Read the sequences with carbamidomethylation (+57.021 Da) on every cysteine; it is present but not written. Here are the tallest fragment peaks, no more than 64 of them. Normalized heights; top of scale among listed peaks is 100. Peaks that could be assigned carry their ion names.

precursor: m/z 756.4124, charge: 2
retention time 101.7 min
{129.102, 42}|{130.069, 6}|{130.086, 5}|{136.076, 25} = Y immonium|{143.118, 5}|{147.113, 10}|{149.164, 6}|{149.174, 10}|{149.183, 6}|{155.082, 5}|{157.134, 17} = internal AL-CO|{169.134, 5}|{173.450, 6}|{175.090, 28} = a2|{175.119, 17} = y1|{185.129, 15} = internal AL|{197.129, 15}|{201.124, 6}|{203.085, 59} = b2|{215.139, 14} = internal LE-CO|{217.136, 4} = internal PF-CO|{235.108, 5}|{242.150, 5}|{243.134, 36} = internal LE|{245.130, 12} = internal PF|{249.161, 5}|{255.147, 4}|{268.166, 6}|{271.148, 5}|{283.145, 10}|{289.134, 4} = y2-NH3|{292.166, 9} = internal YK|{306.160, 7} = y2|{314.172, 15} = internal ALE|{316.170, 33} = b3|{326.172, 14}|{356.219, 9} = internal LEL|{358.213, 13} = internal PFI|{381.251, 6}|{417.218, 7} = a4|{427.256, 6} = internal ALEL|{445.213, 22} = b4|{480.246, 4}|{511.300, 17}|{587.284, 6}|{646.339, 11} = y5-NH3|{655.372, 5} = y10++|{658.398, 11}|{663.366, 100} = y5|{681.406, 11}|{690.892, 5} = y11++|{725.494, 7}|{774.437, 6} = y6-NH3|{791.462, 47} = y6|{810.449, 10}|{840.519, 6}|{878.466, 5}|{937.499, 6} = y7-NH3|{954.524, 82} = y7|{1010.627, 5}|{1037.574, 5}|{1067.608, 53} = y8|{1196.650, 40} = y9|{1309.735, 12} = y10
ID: MALELYKPFIMR
ID confidence: almost certain
PTMs: none
Formula: C71H114N16O16S2
Mass error: +4.1 ppm
Backbone bonds with an ion: 9 of 11
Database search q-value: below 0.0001
Organism: Fusobacterium nucleatum
Observed mass: 1510.810 Da
Order taken from the database: P8-I10

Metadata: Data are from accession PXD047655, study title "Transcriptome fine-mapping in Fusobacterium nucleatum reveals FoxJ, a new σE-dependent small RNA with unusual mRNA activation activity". The sample derives from Fusobacterium nucleatum subsp. nucleatum ATCC 23726. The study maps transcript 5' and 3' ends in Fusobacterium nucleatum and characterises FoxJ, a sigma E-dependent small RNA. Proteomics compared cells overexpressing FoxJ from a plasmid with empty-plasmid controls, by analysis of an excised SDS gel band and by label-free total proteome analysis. Sample conditions: strain: ATCC 23726; material: cells; genome: NZ_CP028109.1. The enzyme used for digestion was trypsin. Mass spectrometer: Orbitrap Fusion. Fragmentation method: HCD.